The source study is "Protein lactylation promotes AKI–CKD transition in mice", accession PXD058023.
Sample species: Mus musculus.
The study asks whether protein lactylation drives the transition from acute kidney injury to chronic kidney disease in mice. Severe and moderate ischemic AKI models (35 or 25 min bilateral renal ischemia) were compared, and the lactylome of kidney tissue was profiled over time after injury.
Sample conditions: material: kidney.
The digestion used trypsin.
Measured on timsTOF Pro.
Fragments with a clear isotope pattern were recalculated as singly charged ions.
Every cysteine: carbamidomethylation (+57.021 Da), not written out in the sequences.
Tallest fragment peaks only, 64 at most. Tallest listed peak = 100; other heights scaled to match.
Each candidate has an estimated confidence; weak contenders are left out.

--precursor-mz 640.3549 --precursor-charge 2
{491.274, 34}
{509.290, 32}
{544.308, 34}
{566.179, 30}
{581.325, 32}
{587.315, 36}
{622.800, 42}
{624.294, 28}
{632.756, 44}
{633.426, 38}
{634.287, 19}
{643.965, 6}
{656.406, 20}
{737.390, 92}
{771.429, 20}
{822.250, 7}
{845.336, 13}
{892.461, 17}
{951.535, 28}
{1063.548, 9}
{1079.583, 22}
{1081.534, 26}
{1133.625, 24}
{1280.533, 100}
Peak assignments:
491.27,y4-H2O
509.29,y4
656.41,b5
737.39,y6
771.43,b6
951.54,y7
1079.58,y8
1133.63,b9
Match: SLQK(hib)LDPHQK (good)
PTMs: hydroxyisobutyrylation on K4; Elemental formula: C56H94N16O18; Calculated mass: 1278.6932 Da; Mass error: +1.6 ppm; Matched intensity: 36%; Backbone bonds with an ion: 6 of 9; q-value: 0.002; Source protein: DnaJ homolog subfamily C member 2 (Dnajc2, P54103); Protein positions: 505-514; Protein's organism: Mus musculus; Neutral mass: 1278.695 Da; Order not shown by the fragments: S1-L2, P7-Q9